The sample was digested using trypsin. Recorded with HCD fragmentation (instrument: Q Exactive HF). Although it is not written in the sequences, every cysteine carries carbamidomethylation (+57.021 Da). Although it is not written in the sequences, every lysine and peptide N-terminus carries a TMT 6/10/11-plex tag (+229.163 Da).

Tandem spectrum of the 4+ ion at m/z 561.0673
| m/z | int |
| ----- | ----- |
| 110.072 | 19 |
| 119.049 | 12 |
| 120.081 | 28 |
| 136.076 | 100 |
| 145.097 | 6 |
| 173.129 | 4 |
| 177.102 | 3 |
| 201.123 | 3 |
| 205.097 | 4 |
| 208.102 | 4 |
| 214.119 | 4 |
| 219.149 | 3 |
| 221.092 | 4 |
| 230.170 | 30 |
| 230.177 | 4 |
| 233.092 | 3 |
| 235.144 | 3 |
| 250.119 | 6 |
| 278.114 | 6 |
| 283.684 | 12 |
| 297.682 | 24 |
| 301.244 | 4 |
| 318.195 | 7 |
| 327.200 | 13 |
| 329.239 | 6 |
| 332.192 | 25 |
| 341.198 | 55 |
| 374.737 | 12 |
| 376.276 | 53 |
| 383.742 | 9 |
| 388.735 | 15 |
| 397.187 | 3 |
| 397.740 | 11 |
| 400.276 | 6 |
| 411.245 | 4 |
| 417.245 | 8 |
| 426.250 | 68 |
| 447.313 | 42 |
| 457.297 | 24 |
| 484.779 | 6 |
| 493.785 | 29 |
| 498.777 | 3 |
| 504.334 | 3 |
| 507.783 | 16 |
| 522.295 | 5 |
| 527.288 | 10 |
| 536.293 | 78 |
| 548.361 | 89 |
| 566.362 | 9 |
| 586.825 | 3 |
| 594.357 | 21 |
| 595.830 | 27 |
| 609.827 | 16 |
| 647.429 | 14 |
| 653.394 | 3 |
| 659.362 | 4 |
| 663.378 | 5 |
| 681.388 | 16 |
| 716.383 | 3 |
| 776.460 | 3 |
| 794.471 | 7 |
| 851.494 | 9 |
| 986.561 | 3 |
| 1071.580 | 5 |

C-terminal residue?
The residue is lysine (K).

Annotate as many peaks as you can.
376.276 y1; 447.313 y2; 548.361 y3; 647.429 y4; 329.239 b1; 400.276 b2; 457.297 b3; 594.357 b4; 297.682 b4^2; 681.388 b5; 341.198 b5^2; 794.471 b6; 397.740 b6^2; 851.494 b7; 426.250 b7^2; 507.783 b8^2; 1071.580 b9; 536.293 b9^2; 609.827 b10^2; 659.362 b11^2; 716.383 b12^2; 663.378 b5-H2O; 332.192 b5-H2O^2; 776.460 b6-H2O; 388.735 b6-H2O^2; 417.245 b7-H2O^2; 498.777 b8-H2O^2; 527.288 b9-H2O^2; 301.244 a1; 566.362 a4; 653.394 a5; 173.129 internal SL-CO; 177.102 internal GF-CO; 201.123 internal SL; 205.097 internal GF; 214.119 internal VN; 221.092 internal GY; 250.119 internal NY-CO; 278.114 internal NY; 110.072 imm(H); 120.081 imm(F); 136.076 imm(Y); 230.170 intact tag

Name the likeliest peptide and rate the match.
{"VAGHSLGYGFVNYVTAK": 0.99}

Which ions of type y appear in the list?
y1, y2, y3 and y4.